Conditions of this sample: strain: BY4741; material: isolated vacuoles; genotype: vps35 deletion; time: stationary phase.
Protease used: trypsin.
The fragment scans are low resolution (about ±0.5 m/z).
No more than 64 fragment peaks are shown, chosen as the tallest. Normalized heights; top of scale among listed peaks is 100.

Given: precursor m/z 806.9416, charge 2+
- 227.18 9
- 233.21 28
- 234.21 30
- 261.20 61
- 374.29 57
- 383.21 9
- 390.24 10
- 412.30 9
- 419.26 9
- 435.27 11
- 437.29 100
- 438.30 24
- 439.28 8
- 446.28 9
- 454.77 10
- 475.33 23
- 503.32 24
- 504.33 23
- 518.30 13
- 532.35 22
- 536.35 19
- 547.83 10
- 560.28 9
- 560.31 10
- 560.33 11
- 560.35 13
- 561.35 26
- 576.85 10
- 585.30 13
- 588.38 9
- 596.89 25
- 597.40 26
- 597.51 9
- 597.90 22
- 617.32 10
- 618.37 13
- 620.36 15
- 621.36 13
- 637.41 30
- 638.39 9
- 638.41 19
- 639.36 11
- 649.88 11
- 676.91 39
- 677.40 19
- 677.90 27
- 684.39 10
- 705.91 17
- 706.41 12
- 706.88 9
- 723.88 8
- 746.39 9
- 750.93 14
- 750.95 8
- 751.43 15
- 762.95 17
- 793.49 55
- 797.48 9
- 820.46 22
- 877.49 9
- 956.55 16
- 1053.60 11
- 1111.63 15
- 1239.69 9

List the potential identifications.
IFLEGPYGVTVPHIA, probability 99%

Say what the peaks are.
y(4) 437.29
y(5) 536.35
y(6) 637.41
y(8) 793.49
y(9) 956.55
y(10) 1053.60
y(12) 1239.69
y(13)(2+) 676.91
b(2) 261.20
b(3) 374.29
b(4) 503.32
b(5) 560.35
b(7) 820.46
b(8) 877.49
y(4)-H2O 419.26
y(5)-H2O 518.30
a(2) 233.21
a(4) 475.33
a(5) 532.35
y(12)(2+) or y(6)-NH3 620.36
y(4)+i 438.30
y(6)+i 638.39

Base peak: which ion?
mz=437.29; ion=y(4); description=the last 4 residues (PHIA), charge 1+

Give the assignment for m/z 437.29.
Assignment for m/z 437.29: y(4), i.e. the last 4 residues (PHIA), charge 1+.

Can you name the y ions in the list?
y4, y5, y6, y8, y9, y10, y12 and y13.